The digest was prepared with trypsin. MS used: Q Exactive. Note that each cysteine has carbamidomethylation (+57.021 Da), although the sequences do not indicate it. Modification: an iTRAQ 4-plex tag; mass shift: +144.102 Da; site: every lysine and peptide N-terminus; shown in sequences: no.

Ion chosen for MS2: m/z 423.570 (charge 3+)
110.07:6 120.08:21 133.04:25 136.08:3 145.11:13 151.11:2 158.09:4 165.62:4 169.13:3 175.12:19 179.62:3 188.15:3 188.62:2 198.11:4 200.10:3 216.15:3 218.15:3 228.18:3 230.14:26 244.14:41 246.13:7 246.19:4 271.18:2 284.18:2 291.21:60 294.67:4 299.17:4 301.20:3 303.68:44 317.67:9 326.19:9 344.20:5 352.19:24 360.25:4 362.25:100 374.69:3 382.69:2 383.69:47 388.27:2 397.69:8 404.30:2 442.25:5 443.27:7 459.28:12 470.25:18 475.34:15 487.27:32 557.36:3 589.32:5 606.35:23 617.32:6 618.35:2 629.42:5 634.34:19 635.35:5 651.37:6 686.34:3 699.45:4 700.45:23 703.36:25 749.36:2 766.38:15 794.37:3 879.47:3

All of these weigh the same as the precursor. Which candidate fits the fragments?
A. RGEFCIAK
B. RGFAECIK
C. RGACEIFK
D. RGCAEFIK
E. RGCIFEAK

Answer: A
b and y ion matches: 11 for A, 4 for B, 3 for C, 4 for D and 4 for E.

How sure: 0.99
Peaks accounted for: 291.21: y1, 362.25: y2, 475.34: y3, 151.11: b1++, 179.62: b2++, 487.27: b3, 244.14: b3++, 634.34: b4, 317.67: b4++, 794.37: b5, 397.69: b5++, 618.35: y4-NH3, 470.25: b3-NH3, 617.32: b4-NH3, 459.28: a3, 606.35: a4, 766.38: a5, 120.08: imm(F), 133.04: imm(C(cam)), 145.11: intact tag